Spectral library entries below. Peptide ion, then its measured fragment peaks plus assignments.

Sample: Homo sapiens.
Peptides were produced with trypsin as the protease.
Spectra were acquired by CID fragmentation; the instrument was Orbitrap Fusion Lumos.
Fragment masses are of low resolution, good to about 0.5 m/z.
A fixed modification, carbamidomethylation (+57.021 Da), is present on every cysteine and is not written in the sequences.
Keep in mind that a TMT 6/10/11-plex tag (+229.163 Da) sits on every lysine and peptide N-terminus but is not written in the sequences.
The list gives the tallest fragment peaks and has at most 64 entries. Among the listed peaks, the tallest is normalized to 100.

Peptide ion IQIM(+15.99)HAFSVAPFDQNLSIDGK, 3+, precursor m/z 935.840
433.30 (17) <y2+>
434.58 (11)
470.53 (22) <b6++>
543.69 (14)
544.40 (16)
546.59 (8)
548.36 (17) <y3+>
578.46 (26)
587.42 (11) <b8++>
628.07 (51)
636.97 (20) <b9++>
640.51 (13)
661.40 (12) <y4+>
663.67 (8) <b10-H2O++>
672.66 (100) <b10++>
684.58 (8)
723.51 (8)
732.14 (63) <y11++>
748.46 (33) <y5+>
749.37 (9) <y5+ isotope>
767.68 (25) <y12++>
786.12 (77)
852.23 (19) <b13++>
861.55 (11) <y6+>
872.52 (8)
902.73 (8)
908.74 (9)
914.91 (41)
916.14 (17)
918.06 (11)
920.12 (12)
973.45 (14) <b15++>
976.66 (8)
1012.08 (12)
1029.79 (27) <b16++>
1030.43 (13)
1049.81 (12)
1055.97 (22)
1064.35 (10)
1073.54 (16) <b17++>
1087.76 (8)
1088.92 (7)
1093.63 (20)
1103.60 (9) <y8+>
1104.67 (10)
1112.46 (8)
1116.72 (12)
1121.14 (23)
1122.61 (19)
1130.00 (10)
1178.27 (20) <b19-H2O++>
1187.61 (35) <b19++>
1219.68 (8)
1223.71 (7)
1272.85 (9) <b9+>
1273.76 (7) <b9+ isotope>
1325.19 (11)
1343.76 (33) <b10+>
1344.77 (30) <b10+ isotope>
1445.78 (9) <y11-NH3+>
1462.82 (50) <y11+>
1463.85 (70)
1533.79 (16) <y12+>
1534.84 (10) <y12+ isotope>
Posterior probability: 99%

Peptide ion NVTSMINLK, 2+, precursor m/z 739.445
230.19 (14)
316.24 (9) <a1+>
344.25 (49) <b1+>
376.26 (48) <y1+>
415.28 (29) <a2+>
443.31 (33) <b2+>
463.30 (8)
489.39 (38) <y2+>
494.23 (16)
514.33 (10)
544.37 (35) <b3+>
603.41 (61) <y3+>
613.43 (10) <b4-H2O+>
626.33 (9)
627.44 (36)
630.33 (36)
631.36 (32)
660.61 (8)
676.34 (8)
690.45 (8)
694.33 (14)
698.72 (12)
703.49 (9)
705.67 (10)
706.48 (65)
707.40 (74)
708.65 (15)
715.29 (25)
716.46 (94) <y4+>
717.52 (42) <y4+ isotope>
718.51 (11)
721.61 (36)
722.83 (15)
723.85 (10)
727.54 (18)
728.28 (9)
730.75 (95) <prec-H2O++>
762.38 (34) <b5+>
803.40 (11)
838.34 (20)
847.54 (33) <y5+>
851.28 (9)
855.54 (24)
868.69 (19)
875.55 (37) <b6+>
883.88 (12)
888.98 (21)
934.61 (50) <y6+>
984.55 (22)
989.58 (35) <b7+>
1035.65 (100) <y7+>
1102.62 (39) <b8+>
1120.74 (9)
1134.72 (36) <y8+>
1144.55 (11)
1248.75 (33)
1259.66 (8)
1276.64 (10)
1302.81 (9)
1319.82 (56)
1320.75 (49)
1321.77 (17)
1322.79 (35)
1323.77 (32)
Posterior probability: 99%

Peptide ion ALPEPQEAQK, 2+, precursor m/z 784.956
230.18 (7)
273.23 (7) <a1+>
301.24 (20) <b1+>
376.30 (7) <y1+>
386.31 (9) <a2+>
414.30 (41) <b2+>
465.22 (7) <y6++>
504.33 (6) <y2+>
575.38 (15) <y3+>
578.32 (3) <y8++>
605.04 (2)
612.36 (5) <a4+>
634.88 (10) <y9++>
640.42 (33) <b4+>
641.35 (2) <b4+ isotope>
704.44 (4) <y4+>
705.98 (3)
707.76 (2)
710.09 (2)
719.62 (2)
721.31 (2)
723.04 (2)
730.85 (4)
735.98 (3)
743.78 (4)
748.92 (4)
752.11 (3)
752.92 (27)
754.40 (4)
757.33 (2)
761.02 (3)
762.44 (3)
763.61 (4)
764.95 (2)
767.21 (6)
768.17 (6)
769.04 (2)
770.14 (3)
773.09 (2)
773.91 (4)
776.13 (15) <prec-H2O++>
818.05 (2)
832.33 (2)
865.36 (3) <b6+>
928.93 (2)
929.56 (49) <y6+>
930.64 (2) <y6+ isotope>
994.54 (10) <b7+>
997.89 (1)
1058.60 (4) <y7+>
1065.58 (3) <b8+>
1089.83 (2)
1138.58 (2) <y8-NH3+>
1155.60 (100) <y8+>
1156.66 (4) <y8+ isotope>
1193.64 (6) <b9+>
1211.66 (2)
1268.70 (12) <y9+>
1339.72 (7)
1410.73 (11)
1411.73 (10)
1412.74 (5)
1413.77 (12)
1414.83 (7)
Posterior probability: 99%

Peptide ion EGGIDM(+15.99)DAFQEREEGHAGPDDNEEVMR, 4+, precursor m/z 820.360
376.24 (5)
442.29 (5)
534.31 (6) <y4+>
552.72 (12) <y9++>
571.42 (13)
581.49 (5) <y10++>
595.41 (9)
600.37 (7)
614.23 (5)
616.76 (6) <y11++>
642.32 (10)
652.23 (5)
673.75 (15)
676.04 (7)
683.04 (15)
685.47 (9) <y12++>
701.37 (8) <b5+>
704.40 (8)
706.70 (10)
719.66 (6)
725.63 (15)
736.83 (6)
749.34 (5)
756.40 (15)
762.38 (5)
770.27 (5)
771.30 (10)
772.71 (23)
774.06 (10)
777.44 (10) <y6+>
778.54 (5)
779.67 (6)
781.30 (5)
784.33 (6)
786.62 (5)
787.50 (9)
788.46 (38)
789.89 (15)
792.38 (5)
795.33 (6)
796.34 (11)
798.83 (19)
799.92 (12)
802.40 (28)
803.38 (14)
804.40 (100)
805.39 (7)
810.51 (5)
811.58 (20)
834.67 (6)
892.37 (10) <y7+>
915.86 (5)
923.30 (6)
926.85 (14) <b14++>
955.35 (11) <b15++ or y25+++>
963.51 (9) <b7+>
971.80 (13)
974.20 (5)
991.81 (8)
1024.03 (18) <b16++>
1104.48 (14) <y9+>
1161.54 (21) <y10+>
1162.52 (6) <y10+ isotope>
1232.45 (9) <y11+>
Posterior probability: 99%

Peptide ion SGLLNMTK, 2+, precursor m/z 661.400
230.14 (14)
300.18 (6)
317.18 (6) <b1+>
374.20 (8) <b2+>
376.23 (24) <y1+>
416.23 (14)
417.29 (7)
459.31 (14) <a3+ or y2-H2O+>
473.33 (6)
477.34 (16) <y2+>
487.35 (22) <b3+>
511.59 (12)
536.29 (33)
537.33 (37)
538.34 (26)
560.38 (6)
600.39 (25) <b4+>
601.33 (7) <b4+ isotope>
608.34 (14) <y3+>
610.40 (12)
611.38 (21)
612.35 (10)
617.36 (14)
628.35 (13)
629.40 (17)
630.38 (18)
635.42 (7)
636.42 (8)
637.42 (8)
639.36 (9)
643.49 (13)
652.59 (100) <prec-H2O++>
692.47 (36)
693.44 (57)
694.43 (53)
714.43 (15) <b5+>
722.47 (28) <y4+>
767.45 (18)
768.42 (21)
769.46 (15)
784.43 (7)
785.49 (6)
786.46 (7)
806.49 (9)
807.51 (9)
835.55 (28) <y5+>
845.51 (13) <b6+>
905.53 (10)
906.51 (20)
907.48 (6)
908.53 (7)
928.53 (6) <b7-H2O+>
946.48 (14) <b7+>
964.59 (7)
993.48 (7)
1005.61 (15) <y7+>
1022.54 (8)
1092.68 (19)
1147.63 (5)
1163.73 (32)
1164.70 (32)
1165.70 (14)
1166.64 (23)
1167.68 (22)
Posterior probability: 99%

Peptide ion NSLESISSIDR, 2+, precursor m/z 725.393
230.22 (7)
273.09 (5) <y2-NH3+>
316.23 (4) <a1+>
344.22 (15) <b1+>
376.28 (5)
403.25 (9) <y3+ or a2+>
428.23 (4)
431.26 (17) <b2+>
460.32 (25)
461.28 (23)
471.82 (4)
490.32 (5) <y4+>
516.38 (4) <a3+>
544.33 (18) <b3+>
559.31 (8) <y5-H2O+>
560.30 (18) <y5-NH3+>
563.52 (5)
577.32 (15) <y5+>
619.68 (10)
620.40 (6)
645.47 (8) <a4+>
661.44 (22)
673.43 (56) <b4+>
676.63 (17)
690.47 (8) <y6+>
693.39 (77)
694.17 (5)
701.52 (5)
704.18 (22)
707.38 (12)
708.20 (11)
710.45 (20)
716.69 (100) <prec-H2O++>
742.38 (12) <b5-H2O+>
759.51 (5) <y7-H2O+>
760.44 (27) <b5+>
777.48 (45) <y7+>
822.51 (8)
823.42 (7)
841.95 (7)
845.56 (6) <a6+>
855.51 (13) <b6-H2O+>
873.52 (25) <b6+>
888.51 (5) <y8-H2O+>
906.50 (24) <y8+>
942.50 (5) <b7-H2O+>
960.56 (19) <b7+>
1019.56 (23) <y9+>
1029.58 (17) <b8-H2O+>
1047.57 (11) <b8+>
1106.61 (28) <y10+>
1142.62 (12) <b9-H2O+>
1160.62 (5) <b9+>
1220.65 (14)
1257.63 (7) <b10-H2O+>
1274.95 (7)
1275.69 (96) <b10+>
1276.59 (6) <b10+ isotope>
1277.53 (5)
1291.65 (24)
1292.66 (32)
1293.65 (20)
1294.66 (25)
1295.62 (19)
Posterior probability: 99%